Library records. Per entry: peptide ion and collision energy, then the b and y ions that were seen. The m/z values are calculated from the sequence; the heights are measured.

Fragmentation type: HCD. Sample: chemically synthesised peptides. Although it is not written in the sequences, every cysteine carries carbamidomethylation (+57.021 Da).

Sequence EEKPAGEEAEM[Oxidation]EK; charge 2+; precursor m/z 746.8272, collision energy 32
147.113 (4) (y(1)+)
259.092 (4) (b(2)+)
276.155 (4) (y(2)+)
387.187 (3) (b(3)+)
423.191 (8) (y(3)+)
552.233 (4) (y(4)+)
553.737 (21) (y(10)++)
617.785 (29) (y(11)++)
623.271 (7) (y(5)+)
682.306 (4) (y(12)++)
752.313 (6) (y(6)+)
870.384 (2) (b(8)+)
881.356 (5) (y(7)+)
938.377 (17) (y(8)+)
1009.414 (13) (y(9)+)
1070.464 (2) (b(10)+)
1106.467 (100) (y(10)+)
1234.562 (2) (y(11)+)
1346.542 (3) (b(12)+)

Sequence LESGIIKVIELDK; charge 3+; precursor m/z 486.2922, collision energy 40
147.113 (100) (y(1)+)
243.134 (67) (b(2)+)
262.140 (67) (y(2)+)
371.229 (17) (b(7)++)
375.224 (40) (y(3)+)
387.187 (21) (b(4)+)
422.761 (15) (y(7)++)
500.271 (8) (b(5)+)
504.266 (40) (y(4)+)
564.355 (7) (y(10)++)
607.871 (25) (y(11)++)
617.350 (40) (y(5)+)
716.419 (42) (y(6)+)
844.514 (46) (y(7)+)
957.598 (23) (y(8)+)

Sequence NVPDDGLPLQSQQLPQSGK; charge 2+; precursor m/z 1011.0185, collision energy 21
204.134 (1) (y(2)+)
214.119 (3) (b(2)+)
291.166 (2) (y(3)+)
419.225 (1) (y(4)+)
516.278 (19) (y(5)+)
541.225 (2) (b(5)+)
598.247 (1) (b(6)+)
629.362 (3) (y(6)+)
655.857 (2) (y(12)++)
711.331 (17) (b(7)+)
757.420 (1) (y(7)+)
798.423 (1) (y(15)++)
885.479 (1) (y(8)+)
904.463 (100) (y(17)++)
921.468 (2) (b(9)+)
953.997 (2) (y(18)++)
972.511 (4) (y(9)+)
1049.526 (2) (b(10)+)
1100.569 (2) (y(10)+)
1310.706 (26) (y(12)+)
1392.675 (2) (b(13)+)
1480.812 (3) (y(14)+)
1505.759 (5) (b(14)+)
1807.918 (2) (y(17)+)

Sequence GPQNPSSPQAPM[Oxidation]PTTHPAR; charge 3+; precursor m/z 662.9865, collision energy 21
155.081 (4) (b(2)+)
283.140 (7) (b(3)+)
343.209 (6) (y(3)+)
390.212 (12) (y(7)++)
397.183 (41) (b(4)+)
480.268 (6) (y(4)+)
512.256 (80) (y(9)++)
547.774 (12) (y(10)++)
611.803 (3) (y(11)++)
660.330 (59) (y(12)++)
668.300 (17) (b(7)+)
703.846 (10) (y(13)++)
747.362 (10) (y(14)++)
779.416 (32) (y(7)+)
795.888 (100) (y(15)++)
822.875 (5) (b(16)++)
852.910 (34) (y(16)++)
893.411 (7) (b(9)+)
916.939 (7) (y(17)++)
926.451 (3) (y(8)+)
964.448 (25) (b(10)+)
965.465 (14) (y(18)++)
1023.504 (14) (y(9)+)
1208.536 (4) (b(12)+)

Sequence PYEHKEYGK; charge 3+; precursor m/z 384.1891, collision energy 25
147.113 (23) (y(1)+)
204.134 (10) (y(2)+)
261.123 (10) (b(2)+)
312.671 (22) (y(5)++)
328.164 (13) (b(5)++)
367.198 (18) (y(3)+)
381.201 (42) (y(6)++)
445.722 (18) (y(7)++)
496.240 (20) (y(4)+)
502.727 (9) (b(8)++)
527.254 (100) (y(8)++)
624.335 (9) (y(5)+)
761.394 (8) (y(6)+)

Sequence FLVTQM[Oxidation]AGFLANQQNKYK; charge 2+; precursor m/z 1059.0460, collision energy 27
261.160 (72) (b(2)+)
360.228 (32) (b(3)+)
828.912 (25) (y(14)++)
879.436 (100) (y(15)++)
922.474 (50) (y(7)+)
993.511 (80) (y(8)+)
1106.595 (71) (y(9)+)
1195.618 (25) (b(11)+)
1253.664 (27) (y(10)+)
1310.685 (56) (y(11)+)
1381.722 (79) (y(12)+)
1528.758 (39) (y(13)+)